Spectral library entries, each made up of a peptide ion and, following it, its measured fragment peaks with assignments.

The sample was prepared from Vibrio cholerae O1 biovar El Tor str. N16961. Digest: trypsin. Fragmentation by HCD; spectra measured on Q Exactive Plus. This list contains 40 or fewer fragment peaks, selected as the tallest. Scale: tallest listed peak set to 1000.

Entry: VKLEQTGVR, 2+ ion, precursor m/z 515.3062
'102.055','43' imm. E
'103.021','23'
'110.071','108'
'120.081','25'
'129.102','901'
'130.086','27'
'136.075','54'
'147.112','27'
'175.118','90' y1
'183.148','35'
'199.179','46'
'211.143','20' b2-NH3
'227.175','21'
'228.170','121' b2
'232.140','18'
'252.109','23'
'270.180','70'
'284.171','20'
'323.244','26' b3-H2O
'331.207','18' y3
'341.254','53' b3
'379.207','19'
'386.213','54'
'392.227','18'
'399.222','32'
'432.255','62' y4
'457.255','27' y8-NH3^2
'465.770','159' y8^2
'480.255','26'
'560.313','139' y5
'619.249','18'
'671.344','20' y6-H2O
'675.299','24'
'689.354','325' y6
'741.311','19'
'783.444','36'
'785.411','24' y7-NH3
'802.438','1000' y7
'804.342','54'
'930.535','33' y8
Confidence: 0.99

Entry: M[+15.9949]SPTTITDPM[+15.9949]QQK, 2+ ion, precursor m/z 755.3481
'101.070','60' imm. Q
'120.080','57'
'136.075','451'
'143.081','102'
'147.112','101' y1
'150.058','49'
'171.112','49' int PT-CO
'185.090','41' int SP
'199.107','60' int PT
'199.179','60'
'207.078','285' a2
'229.449','117'
'235.074','297' b2
'282.144','185' int PTT-H2O
'300.152','49' int PTT
'355.161','46'
'382.169','48'
'426.194','40'
'583.317','294' y5-CH4SO
'611.285','49'
'629.305','190' y11-H2O^2
'630.297','46'
'647.314','1000'
'654.378','57'
'673.278','48'
'705.329','40'
'762.339','177' y6
'799.383','125' y7-CH4SO
'863.390','492'
'912.479','40'
'976.465','182' y8
'1013.505','106'
'1077.517','202' y9
'1099.570','115'
'1100.589','50'
'1178.562','54' y10
'1202.528','97'
'1211.610','122' y11-CH4SO
'1275.613','257' y11
'1362.631','54' y12
Confidence: 0.99